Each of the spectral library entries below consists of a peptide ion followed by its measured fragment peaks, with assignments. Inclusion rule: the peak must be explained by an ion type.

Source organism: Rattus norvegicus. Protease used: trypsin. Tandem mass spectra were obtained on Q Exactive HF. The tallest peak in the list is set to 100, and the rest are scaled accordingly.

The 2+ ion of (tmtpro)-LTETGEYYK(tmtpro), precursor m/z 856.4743
136.076 7 imm Y
305.214 23 whole tag
390.304 13 a1
418.299 27 b1
451.320 26 y1
482.255 4 y5(2+)
519.347 6 b2
614.384 13 y2
648.389 13 b3
749.437 9 b4
777.448 14 y3
806.457 5 b5
847.469 5 parent-18(2+)
907.508 4 a6
935.500 29 b6
963.512 11 y5
1046.543 4 y6-18
1064.559 12 y6
1070.570 6 a7
1098.565 17 b7
1193.599 5 y7
1261.627 10 b8
1294.648 16 y8
1711.946 100 parent
Confidence in the match: firm

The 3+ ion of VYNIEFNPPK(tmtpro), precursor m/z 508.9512
120.081 35 imm F
136.076 42 imm Y
200.139 13 int NI-28
228.134 9 int NI
235.144 19 a2
243.134 4 int IE
262.119 4 int FN
263.139 9 b2
278.114 11 int YN
305.214 8 whole tag
357.177 8 int NIE
373.150 3 int EFN-18
377.182 13 b3
391.161 2 int EFN
391.196 3 int YNI
451.320 44 y1
462.271 2 a4
490.268 2 b4
520.239 2 int YNIE
548.372 100 y2
627.414 2 y3-18
645.424 68 y3
759.465 2 y4
Confidence in the match: firm

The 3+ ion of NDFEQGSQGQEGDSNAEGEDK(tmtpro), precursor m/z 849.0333
120.081 26 imm F
159.076 3 int EG-28
169.061 6 int EG-18
186.087 9 int QG
187.071 5 int EG
201.087 4 int AE
202.082 11 a2
230.077 22 b2
240.098 3 int EQ-18
255.109 3 int QGS-18
258.108 6 int EQ
273.119 6 int QGS
277.118 9 int FE
297.119 6 int EQG-18
305.214 6 whole tag
315.130 6 int EQG
359.135 3 b3-18
360.119 4 b3-17
377.146 30 b3
405.177 4 int FEQ
451.320 41 y1
506.188 13 b4
566.347 57 y2
634.246 5 b5
674.242 3 b6-17
677.379 3 y3-18
691.268 5 b6
695.389 18 y3
734.400 7 y4-18
752.411 100 y4
778.301 3 b7
863.442 14 y5-18
881.453 38 y5
888.342 5 b8-18
952.491 16 y6
1066.533 6 y7
1153.564 5 y8
1325.612 4 y10
Confidence in the match: firm

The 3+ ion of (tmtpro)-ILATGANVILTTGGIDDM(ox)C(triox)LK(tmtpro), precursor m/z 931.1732
186.087 2 int AN
186.124 2 int NV-28
214.119 1 int NV
215.139 1 int LT
243.109 4 int GAN
305.214 5 whole tag
344.156 5 int TGAN
418.298 7 b1
451.320 100 y1
531.382 7 b2
564.404 34 y2
602.420 16 b3
685.456 4 b4-18
703.467 15 b4
715.398 6 y3
742.478 16 b5-18
760.489 20 b5
831.526 35 b6
917.574 2 a7
928.548 1 b7-17
945.569 58 b7
1016.643 5 a8
1027.611 3 b8-17
1044.637 86 b8
1092.486 2 y6
1157.721 22 b9
1270.806 8 b10
1319.617 1 y9
1371.851 3 b11
1454.890 2 b12-18
1511.911 2 b13-18
Confidence in the match: good